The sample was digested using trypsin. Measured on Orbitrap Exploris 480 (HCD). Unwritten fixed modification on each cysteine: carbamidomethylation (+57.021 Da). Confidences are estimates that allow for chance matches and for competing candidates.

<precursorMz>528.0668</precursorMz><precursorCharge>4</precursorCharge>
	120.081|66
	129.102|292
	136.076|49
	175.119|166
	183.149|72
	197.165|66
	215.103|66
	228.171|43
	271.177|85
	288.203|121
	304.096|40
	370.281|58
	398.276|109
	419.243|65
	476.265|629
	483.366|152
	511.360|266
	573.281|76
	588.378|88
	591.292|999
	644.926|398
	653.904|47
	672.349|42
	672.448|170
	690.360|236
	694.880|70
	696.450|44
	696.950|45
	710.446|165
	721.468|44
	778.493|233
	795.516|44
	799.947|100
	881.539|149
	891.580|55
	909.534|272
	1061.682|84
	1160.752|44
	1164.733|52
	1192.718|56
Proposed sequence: KVGLIPILRAGLGMVDGMLR (confidence 99%)
Modified residues: none
Explained intensity: 66%
Backbone bonds with an ion: 11 of 19
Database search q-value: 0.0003
Neutral mass: 2108.238 Da
Ions assigned: 175.119: y1, 288.203: y2, 419.243: y3, 476.265: y4, 591.292: y5, 690.360: y6, 694.880: y13 2+, 799.947: y15 2+, 228.171: b2, 398.276: b4, 511.360: b5, 644.926: b13 2+, 710.446: b14 2+, 271.177: y2-NH3, 573.281: y5-H2O, 672.349: y6-H2O, 370.281: a4, 483.366: a5, 215.103: VD internal, 304.096: DGM internal